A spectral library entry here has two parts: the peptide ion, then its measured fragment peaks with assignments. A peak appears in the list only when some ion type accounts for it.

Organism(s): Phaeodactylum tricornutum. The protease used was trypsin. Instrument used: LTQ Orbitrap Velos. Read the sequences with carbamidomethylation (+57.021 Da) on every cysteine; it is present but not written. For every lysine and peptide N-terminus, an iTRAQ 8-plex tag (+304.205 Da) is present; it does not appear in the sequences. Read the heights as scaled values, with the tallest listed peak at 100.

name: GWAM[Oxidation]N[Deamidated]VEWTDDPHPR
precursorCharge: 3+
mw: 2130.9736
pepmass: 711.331
peak_mz: [102.055, 110.071, 159.092, 175.119, 187.108, 205.119, 207.124, 215.102, 219.080, 235.119, 253.645, 255.145, 263.069, 272.172, 311.159, 332.110, 334.107, 362.139, 362.231, 419.200, 489.259, 503.721, 506.283, 512.234, 520.317, 548.310, 567.752, 591.355, 619.348, 621.306, 736.335, 766.383, 817.410, 837.384, 881.411, 916.479, 980.480, 1005.453, 1006.443, 1023.464, 1045.523, 1109.521, 1134.497, 1152.505, 1251.575, 1366.607]
relInt: [4, 2, 38, 4, 7, 2, 3, 1, 2, 4, 11, 3, 10, 25, 1, 2, 9, 2, 12, 2, 3, 6, 100, 2, 5, 22, 1, 1, 35, 9, 14, 10, 13, 30, 39, 3, 10, 1, 1, 27, 10, 22, 4, 22, 2, 2]
label: ["immonium E", "immonium H", "immonium W", "y1", "int. N[Deamidated]V-CO", "y3^2", "int. PH-CO", "int. N[Deamidated]V", "int. AM[Oxidation]", "int. PH", "y4^2", "y2-NH3", "int. M[Oxidation]N[Deamidated]", "y2", "y5^2", "int. TDD", "int. AM[Oxidation]N[Deamidated]", "int. M[Oxidation]N[Deamidated]V", "b1", "y7^2", "y4-NH3", "y8-NH3^2", "y4", "y8^2", "a2", "b2", "y9-H2O^2", "a3", "b3", "y5", "y6", "b4", "b5-CH4SO", "y7", "b5", "b6-CH4SO", "b6", "y8-H2O", "y8-NH3", "y8", "b7-CH4SO", "b7", "y9-H2O", "y9", "y10", "y11"]
Match probability: 99%

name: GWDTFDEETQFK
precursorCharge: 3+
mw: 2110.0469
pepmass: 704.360
peak_mz: [101.071, 102.055, 230.113, 245.076, 259.092, 299.695, 305.209, 362.234, 363.724, 374.120, 392.145, 405.737, 414.248, 451.315, 548.310, 598.384, 663.338, 698.350, 709.417, 726.441, 746.377, 764.384, 827.490, 911.453, 956.537, 1026.480, 1155.522, 1284.564, 1367.602, 1385.615, 1513.677]
relInt: [7, 13, 13, 12, 9, 4, 14, 5, 10, 7, 4, 5, 13, 73, 12, 100, 15, 42, 11, 31, 6, 25, 28, 31, 6, 39, 37, 38, 7, 12, 6]
label: ["immonium Q", "immonium E", "int. TQ", "int. DE", "int. EE", "y2^2", "tag ion", "b1", "y3^2", "int. DEE", "int. FDE", "y4-NH3^2", "y4^2", "y1", "b2", "y2", "b3", "precursor-H2O^3", "y3-NH3", "y3", "b4-H2O", "b4", "y4", "b5", "y5", "b6", "b7", "b8", "b9-H2O", "b9", "b10"]
Match probability: 99%

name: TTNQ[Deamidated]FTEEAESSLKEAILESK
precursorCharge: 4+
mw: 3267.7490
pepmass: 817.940
peak_mz: [102.055, 201.087, 215.138, 231.098, 243.134, 259.093, 305.209, 330.127, 360.136, 390.738, 451.315, 538.347, 562.347, 621.345, 649.377, 667.390, 750.389, 762.471, 763.470, 780.473, 820.014, 863.521, 893.559, 897.458, 907.045, 962.571, 964.596, 971.568, 980.486, 998.506, 1007.082, 1071.608, 1088.566, 1093.638, 1127.543, 1136.119, 1153.078, 1186.645, 1188.599, 1245.138, 1256.586, 1327.625]
relInt: [15, 12, 5, 6, 13, 16, 21, 9, 7, 8, 43, 92, 8, 8, 13, 94, 42, 13, 27, 100, 19, 24, 31, 45, 38, 7, 13, 39, 9, 30, 43, 17, 18, 16, 36, 9, 16, 6, 54, 53, 28, 10]
label: ["immonium E", "int. EA", "int. LE-CO", "int. TE", "int. LE", "int. EE", "tag ion", "int. EEA", "int. TEE", "y4^2", "y1", "y2", "int. KE", "b3", "y3-H2O", "y3", "b4", "y4-H2O", "y8^2", "y4", "y9^2", "y10^2", "y5", "b5", "y11^2", "y12-H2O^2", "y6", "y12^2", "b6-H2O", "b6", "y13^2", "y14^2", "b14^2", "y7", "b7", "y15^2", "b15^2", "y16^2", "b16^2", "b17^2", "b8", "b9"]
Match probability: 90%
Other possibilities: TTN[Deamidated]QFTEEAESSLKEAILESK, 10%

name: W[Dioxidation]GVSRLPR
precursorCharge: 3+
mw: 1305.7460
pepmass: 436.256
peak_mz: [112.087, 175.119, 255.145, 272.172, 305.209, 306.185, 314.697, 385.256, 392.743, 430.251, 461.754, 518.297, 523.279, 524.331, 552.306, 566.823, 580.298, 611.363, 628.383, 651.370, 679.366, 710.428, 767.453]
relInt: [13, 53, 21, 28, 17, 6, 3, 29, 10, 45, 34, 8, 25, 16, 8, 8, 50, 100, 5, 7, 11, 11, 30]
label: ["immonium R-NH3", "y1", "y2-NH3", "y2", "tag ion", "y5-NH3^2", "y5^2", "y3", "y7^2", "precursor-H2O^3", "b5^2", "b6^2", "b1", "y4-NH3", "a2", "b7^2", "b2", "y5-NH3", "y5", "a3", "b3", "y6-NH3", "y7-NH3"]
Match probability: 90%

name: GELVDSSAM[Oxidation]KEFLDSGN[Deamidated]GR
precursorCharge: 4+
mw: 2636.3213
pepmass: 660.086
peak_mz: [102.055, 215.103, 232.140, 404.189, 491.268, 576.372, 604.357, 606.247, 703.425, 709.389, 714.375, 719.329, 755.891, 787.892, 818.452, 823.408, 866.398, 866.924, 886.476, 887.469, 905.478, 910.442, 935.955, 959.999, 967.957, 974.518, 977.438, 992.516, 995.443, 1063.560]
relInt: [4, 7, 21, 7, 62, 6, 100, 43, 23, 4, 19, 35, 8, 16, 25, 22, 25, 16, 8, 9, 8, 19, 17, 6, 44, 6, 4, 4, 14, 5]
label: ["immonium E", "int. VD", "y2", "y4", "b2", "a3", "b3", "y6", "b4", "int. M[Oxidation]KE", "y10^2", "y7", "y11-CH4SO^2", "y11^2", "b5", "y12^2", "y8", "y13^2", "b11^2", "b6-H2O", "b6", "y14^2", "y15-CH4SO^2", "b12^2", "y15^2", "b7-H2O", "y9-H2O", "b7", "y9", "b8"]
Match probability: 95%